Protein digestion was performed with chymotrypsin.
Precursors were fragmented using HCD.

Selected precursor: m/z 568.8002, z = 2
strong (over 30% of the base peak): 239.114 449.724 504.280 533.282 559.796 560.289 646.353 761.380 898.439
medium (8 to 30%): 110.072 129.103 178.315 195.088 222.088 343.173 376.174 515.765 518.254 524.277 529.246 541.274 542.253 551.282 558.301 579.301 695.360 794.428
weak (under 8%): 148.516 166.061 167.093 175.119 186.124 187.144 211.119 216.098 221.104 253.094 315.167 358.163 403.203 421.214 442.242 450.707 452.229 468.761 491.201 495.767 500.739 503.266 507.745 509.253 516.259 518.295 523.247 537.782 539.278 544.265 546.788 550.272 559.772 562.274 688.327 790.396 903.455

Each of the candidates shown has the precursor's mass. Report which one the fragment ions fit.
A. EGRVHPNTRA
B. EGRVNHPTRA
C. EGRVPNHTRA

Answer: A
A count of matched b and y ions gives 9 for A, 7 for B and 7 for C.

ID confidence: 99%
Labelled peaks: y5 558.301 | y6 695.360 | y7 794.428 | y9^2 504.280 | b3 343.173 | b4 442.242 | b5 579.301 | b7 790.396 | b9^2 524.277 | y5-17 541.274 | y9-17^2 495.767 | b5-17 562.274 | b9-17^2 515.765 | parent-18^2 559.796 | parent-17^2 560.289 | H immonium 110.072